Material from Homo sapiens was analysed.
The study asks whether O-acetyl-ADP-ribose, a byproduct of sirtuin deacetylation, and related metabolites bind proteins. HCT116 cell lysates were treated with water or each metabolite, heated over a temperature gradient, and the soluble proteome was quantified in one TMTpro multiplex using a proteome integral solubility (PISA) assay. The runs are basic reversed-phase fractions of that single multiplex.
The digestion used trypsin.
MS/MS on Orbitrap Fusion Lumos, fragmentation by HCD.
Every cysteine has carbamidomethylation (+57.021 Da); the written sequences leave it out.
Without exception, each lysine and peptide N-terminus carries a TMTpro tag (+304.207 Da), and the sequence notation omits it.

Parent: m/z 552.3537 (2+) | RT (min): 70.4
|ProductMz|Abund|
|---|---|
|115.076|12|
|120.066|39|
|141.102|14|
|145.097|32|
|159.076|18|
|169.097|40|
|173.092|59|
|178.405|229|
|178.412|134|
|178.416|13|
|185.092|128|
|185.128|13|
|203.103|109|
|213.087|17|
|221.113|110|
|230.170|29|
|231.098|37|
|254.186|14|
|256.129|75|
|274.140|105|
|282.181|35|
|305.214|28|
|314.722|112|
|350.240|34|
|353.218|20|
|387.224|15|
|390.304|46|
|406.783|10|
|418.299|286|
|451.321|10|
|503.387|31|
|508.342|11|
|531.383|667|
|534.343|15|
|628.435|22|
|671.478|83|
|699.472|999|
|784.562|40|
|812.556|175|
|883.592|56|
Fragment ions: 120.07 -> y_1 +T, 221.11 -> y_2 +T, 418.30 -> b_1 +I, 531.38 -> b_2 +I, 628.44 -> b_3 +P, 699.47 -> b_4 +A, 812.56 -> b_5 +I, 883.59 -> b_6 +A, 203.10 -> y_2-H2O, 274.14 -> y_3-H2O, 387.22 -> y_4-H2O, 390.30 -> a_1, 503.39 -> a_2, 671.48 -> a_4, 784.56 -> a_5, 141.10 -> int. PA-CO, 145.10 -> int. AT-CO, 169.10 -> int. PA, 173.09 -> int. AT, 185.13 -> int. AI, 282.18 -> int. IPA, 353.22 -> int. PAIA, 305.21 -> intact tag
Candidates, best first:
1) IIPAIATT (confident)
Modified residues: only the fixed ones
Calculated monoisotopic mass: 1102.6923 Da
Bond coverage: 7 of 7
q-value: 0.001